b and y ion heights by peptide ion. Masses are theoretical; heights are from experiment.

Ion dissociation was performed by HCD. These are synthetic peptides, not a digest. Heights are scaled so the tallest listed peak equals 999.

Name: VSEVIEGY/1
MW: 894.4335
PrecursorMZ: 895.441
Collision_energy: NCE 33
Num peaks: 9
182.081 80 y1
187.108 110 b2
239.103 60 y2
316.150 999 b3
368.145 40 y3
415.219 470 b4
481.229 40 y4
528.303 50 b5
657.345 10 b6

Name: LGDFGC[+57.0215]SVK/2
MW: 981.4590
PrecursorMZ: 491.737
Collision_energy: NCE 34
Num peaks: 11
147.113 150 y1
171.113 260 b2
246.181 80 y2
286.140 250 b3
333.213 200 y3
349.171 20 y6(2+)
493.244 120 y4
550.265 370 y5
697.334 519 y6
812.361 370 y7
869.382 999 y8

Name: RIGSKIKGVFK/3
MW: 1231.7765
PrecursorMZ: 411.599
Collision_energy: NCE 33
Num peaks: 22
147.113 420 y1
270.192 60 b2
271.674 10 b5(2+)
289.687 50 y5(2+)
294.181 380 y2
327.214 100 b3
328.216 150 b6(2+)
346.229 30 y6(2+)
392.264 180 b7(2+)
393.250 50 y3
414.246 330 b4
420.774 110 b8(2+)
450.271 490 y4
470.309 230 b9(2+)
542.341 999 b5
543.843 180 b10(2+)
578.366 460 y5
655.425 240 b6
691.450 100 y6
783.520 140 b7
840.541 30 b8
939.610 20 b9

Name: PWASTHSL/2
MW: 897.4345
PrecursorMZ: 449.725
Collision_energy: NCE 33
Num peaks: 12
110.071 440 imm(H)
132.102 999 y1
219.134 959 y2
284.139 300 b2
340.661 90 b6(2+)
355.176 140 b3
356.193 280 y3
384.177 80 b7(2+)
457.241 50 y4
544.273 110 y5
615.310 340 y6
801.389 230 y7

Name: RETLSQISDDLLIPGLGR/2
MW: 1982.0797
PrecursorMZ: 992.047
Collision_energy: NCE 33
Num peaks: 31
175.119 210 y1
232.140 40 y2
286.151 60 b2
345.224 10 y3
387.199 20 b3
402.246 20 y4
499.299 669 y5
573.275 50 b10(2+)
587.315 40 b5
612.383 120 y6
629.817 20 b11(2+)
715.373 70 b6
725.467 40 y7
828.457 50 b7
838.551 999 y8
915.489 20 b8
953.578 659 y9
1030.516 639 b9
1068.605 50 y10
1145.543 809 b10
1155.637 100 y11
1258.627 100 b11
1268.721 60 y12
1371.711 170 b12
1396.779 20 y13
1483.812 50 y14
1484.796 340 b13
1596.896 10 y15
1697.943 40 y16
1808.975 40 b17
1826.986 40 y17

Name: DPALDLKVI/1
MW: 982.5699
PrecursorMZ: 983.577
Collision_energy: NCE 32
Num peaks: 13
213.087 160 b2
231.170 20 y2
284.124 779 b3
359.265 170 y3
397.208 579 b4
472.349 80 y4
512.235 999 b5
587.376 30 y5
625.319 589 b6
700.460 20 y6
753.414 100 b7
852.483 300 b8
868.550 130 y8

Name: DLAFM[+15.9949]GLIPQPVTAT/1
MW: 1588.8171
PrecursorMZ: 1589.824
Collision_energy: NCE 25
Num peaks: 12
488.271 80 y5
713.383 999 y7
764.365 120 b7
826.467 70 y8
877.449 310 b8
996.572 20 y10
1102.560 110 b10
1143.608 10 y11
1290.676 10 y12
1298.681 50 b12
1399.729 10 b13
1470.766 40 b14

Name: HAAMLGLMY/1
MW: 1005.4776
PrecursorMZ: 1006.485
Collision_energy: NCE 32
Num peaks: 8
209.103 999 b2
280.140 959 b3
313.122 90 y2
411.181 979 b4
524.265 609 b5
581.286 779 b6
694.370 969 b7
825.411 360 b8